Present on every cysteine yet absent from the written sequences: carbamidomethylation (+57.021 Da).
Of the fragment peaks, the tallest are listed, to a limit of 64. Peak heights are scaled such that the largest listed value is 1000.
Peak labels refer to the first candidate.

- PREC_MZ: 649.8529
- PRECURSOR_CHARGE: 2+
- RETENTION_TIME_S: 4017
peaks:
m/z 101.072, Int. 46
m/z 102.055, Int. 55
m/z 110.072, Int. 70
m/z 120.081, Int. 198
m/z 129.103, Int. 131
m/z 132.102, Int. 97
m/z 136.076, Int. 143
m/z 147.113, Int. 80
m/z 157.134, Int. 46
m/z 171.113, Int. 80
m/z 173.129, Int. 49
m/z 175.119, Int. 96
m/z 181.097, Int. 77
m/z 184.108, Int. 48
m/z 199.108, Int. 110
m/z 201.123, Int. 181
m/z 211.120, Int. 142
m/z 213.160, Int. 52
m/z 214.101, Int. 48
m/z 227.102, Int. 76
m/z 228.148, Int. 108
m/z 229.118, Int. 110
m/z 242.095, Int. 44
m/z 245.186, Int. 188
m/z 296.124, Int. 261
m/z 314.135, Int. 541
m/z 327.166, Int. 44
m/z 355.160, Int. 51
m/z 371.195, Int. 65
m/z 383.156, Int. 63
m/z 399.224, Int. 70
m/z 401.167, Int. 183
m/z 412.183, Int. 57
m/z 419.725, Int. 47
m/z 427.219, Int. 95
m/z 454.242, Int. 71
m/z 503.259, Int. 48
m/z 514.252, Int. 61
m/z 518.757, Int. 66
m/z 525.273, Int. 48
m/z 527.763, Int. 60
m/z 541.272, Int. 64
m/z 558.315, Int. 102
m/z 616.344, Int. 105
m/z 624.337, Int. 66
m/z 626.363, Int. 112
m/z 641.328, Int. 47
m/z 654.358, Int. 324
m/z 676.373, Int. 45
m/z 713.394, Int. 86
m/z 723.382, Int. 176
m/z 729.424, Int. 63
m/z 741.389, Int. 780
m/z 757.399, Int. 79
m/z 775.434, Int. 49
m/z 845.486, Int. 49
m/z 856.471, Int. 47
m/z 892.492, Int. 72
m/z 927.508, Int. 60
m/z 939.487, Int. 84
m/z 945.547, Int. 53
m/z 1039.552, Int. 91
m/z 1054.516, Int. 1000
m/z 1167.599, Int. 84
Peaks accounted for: 132.102 y1, 245.186 y2, 558.315 y5, 228.148 b2, 454.242 b4, 541.272 b5, 654.358 b6, 741.389 b7, 371.195 b7²⁺, 419.725 b8²⁺, 939.487 b9, 1054.516 b10, 527.763 b10²⁺, 1167.599 b11, 211.120 b2-NH3, 723.382 b7-H2O, 518.757 b10-H2O²⁺, 626.363 a6, 713.394 a7, 171.113 int PT-CO, 173.129 int SI-CO, 181.097 int PT-H2O, 199.108 int PT, 201.123 int SI, 227.102 int PE, 229.118 int DL, 296.124 int PES-H2O, 314.135 int PES, 399.224 int ISPT, 401.167 int SPTD, 427.219 int PESI, 514.252 int PESIS, 102.055 immonium E
Peptide: ARPESISPTDLL (confidence 99%)
Formula: C56H95N15O20
Matched intensity: 72%
Bond coverage: 9 of 11
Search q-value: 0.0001
Species: Myxococcus xanthus
Order taken from the database: A1-R2, P3-E4

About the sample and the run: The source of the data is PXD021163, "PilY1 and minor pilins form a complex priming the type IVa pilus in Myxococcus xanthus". The sample was taken from Myxococcus xanthus DK 1622. Sample conditions: strain: DK1622 derivative. The enzyme used for digestion was trypsin. Acquisition was done on Q Exactive.